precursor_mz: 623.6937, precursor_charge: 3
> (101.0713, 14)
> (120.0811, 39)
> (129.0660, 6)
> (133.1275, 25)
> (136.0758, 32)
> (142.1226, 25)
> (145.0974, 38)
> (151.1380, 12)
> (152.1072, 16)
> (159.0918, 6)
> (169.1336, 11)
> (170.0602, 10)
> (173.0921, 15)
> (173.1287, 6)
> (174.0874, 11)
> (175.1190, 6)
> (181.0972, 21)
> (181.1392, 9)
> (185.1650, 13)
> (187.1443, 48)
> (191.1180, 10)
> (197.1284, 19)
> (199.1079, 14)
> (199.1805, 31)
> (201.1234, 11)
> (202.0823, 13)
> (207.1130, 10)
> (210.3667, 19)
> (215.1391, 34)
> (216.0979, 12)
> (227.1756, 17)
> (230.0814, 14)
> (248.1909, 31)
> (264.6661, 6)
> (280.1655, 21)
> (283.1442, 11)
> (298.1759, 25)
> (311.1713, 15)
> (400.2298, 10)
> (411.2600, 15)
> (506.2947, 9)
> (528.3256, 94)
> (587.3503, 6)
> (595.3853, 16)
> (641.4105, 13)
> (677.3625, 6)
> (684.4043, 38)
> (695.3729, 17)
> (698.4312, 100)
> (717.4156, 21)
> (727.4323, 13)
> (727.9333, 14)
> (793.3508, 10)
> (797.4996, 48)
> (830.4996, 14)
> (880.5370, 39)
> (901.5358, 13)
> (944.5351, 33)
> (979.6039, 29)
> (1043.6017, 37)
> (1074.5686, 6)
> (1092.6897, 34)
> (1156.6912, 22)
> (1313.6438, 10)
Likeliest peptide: LTNSPTVIVM(ox)VGLPARGK
Est. probability: 0.99
Elemental formula: C82H145N23O24S
Calculated monoisotopic mass: 1868.0554 Da
Matched intensity: 50%
Cleavages seen: 9 of 17
Protein match: 6-phosphofructo-2-kinase/fructose-2,6-bisphosphatase 3 (PFKFB3, Q16875)
Residues: 31-48
Taxon: Homo sapiens
Observed mass: 1868.059 Da
Fragment assignments: 528.3256 y5, 264.6661 y5++, 641.4105 y6, 698.4312 y7, 797.4996 y8, 944.5351 y9, 1043.6017 y10, 1156.6912 y11, 727.4323 y14++, 215.1391 b2, 880.5370 y9-CH4SO, 979.6039 y10-CH4SO, 1092.6897 y11-CH4SO, 197.1284 b2-H2O, 311.1713 b3-H2O, 695.3729 b7-H2O, 187.1443 a2, 280.1655 internal-PTV-H2O, 298.1759 internal-PTV, 411.2600 internal-PTVI, 727.9333 y14++ M+1

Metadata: organism=Homo sapiens. The study maps site-specific nuclear protein phosphorylation in resting T lymphocytes and in T lymphocytes stimulated with IL-2 for five minutes. SILAC labelling mixes both states in every run, and phosphopeptides were enriched with TiO2. The experiment was done in three biological replicates, each fractionated into several runs. The sample: material: T lymphocyte nuclei; silac mix: resting vs IL-2 stimulated 5 min. Proteolysis was carried out with trypsin. Fragmented by HCD.